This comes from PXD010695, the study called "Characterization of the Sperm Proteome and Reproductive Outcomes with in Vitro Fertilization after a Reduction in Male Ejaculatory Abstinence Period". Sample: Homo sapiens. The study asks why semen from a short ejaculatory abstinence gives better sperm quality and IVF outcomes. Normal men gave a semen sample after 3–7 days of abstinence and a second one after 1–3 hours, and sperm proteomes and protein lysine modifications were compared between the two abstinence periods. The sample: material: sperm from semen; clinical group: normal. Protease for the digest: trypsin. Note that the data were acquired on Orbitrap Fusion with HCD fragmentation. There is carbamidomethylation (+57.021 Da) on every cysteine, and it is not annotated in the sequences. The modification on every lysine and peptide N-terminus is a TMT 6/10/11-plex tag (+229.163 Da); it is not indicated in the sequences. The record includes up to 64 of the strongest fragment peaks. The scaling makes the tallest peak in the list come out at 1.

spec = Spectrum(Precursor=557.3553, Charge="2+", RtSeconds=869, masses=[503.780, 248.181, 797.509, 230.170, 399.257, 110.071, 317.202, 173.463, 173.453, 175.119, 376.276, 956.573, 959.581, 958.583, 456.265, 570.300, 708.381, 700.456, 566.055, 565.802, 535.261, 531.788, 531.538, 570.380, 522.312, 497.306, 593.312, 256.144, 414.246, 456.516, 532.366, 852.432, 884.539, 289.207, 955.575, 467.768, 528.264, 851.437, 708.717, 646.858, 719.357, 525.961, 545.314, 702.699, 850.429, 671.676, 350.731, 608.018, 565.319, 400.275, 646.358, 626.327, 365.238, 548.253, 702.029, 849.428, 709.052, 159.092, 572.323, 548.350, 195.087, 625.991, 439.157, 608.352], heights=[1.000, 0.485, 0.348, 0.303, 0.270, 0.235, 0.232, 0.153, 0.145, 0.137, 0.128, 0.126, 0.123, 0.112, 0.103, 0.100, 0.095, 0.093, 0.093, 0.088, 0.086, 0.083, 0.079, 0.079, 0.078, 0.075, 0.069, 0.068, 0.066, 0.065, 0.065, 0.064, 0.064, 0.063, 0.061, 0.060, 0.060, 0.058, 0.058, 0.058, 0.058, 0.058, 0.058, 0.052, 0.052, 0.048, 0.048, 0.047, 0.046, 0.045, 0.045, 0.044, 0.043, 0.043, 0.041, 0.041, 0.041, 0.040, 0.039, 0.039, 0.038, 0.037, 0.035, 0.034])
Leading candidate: SPPAGVK (prob. 0.90)
Mods: only the fixed ones; Monoisotopic mass: 1112.6959 Da; Precursor mass error: +0.1 ppm; Backbone bonds with an ion: 4 of 6; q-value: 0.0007; Protein match: Dynein axonemal heavy chain 7 (DNAH7, Q8WXX0); Protein positions: 2699-2705; Taxon: Homo sapiens; Precursor neutral mass: 1112.696 Da; Order not fixed by the main ion series: P3-A4, G5-V6
Matched peaks:
y6: 797.509
cleaved tag: 230.170
y6 2+: 399.257
b1: 317.202
y1: 376.276
y5: 700.456
y3: 532.366
a1: 289.207
y5 2+: 350.731
prec-H2O 2+: 548.350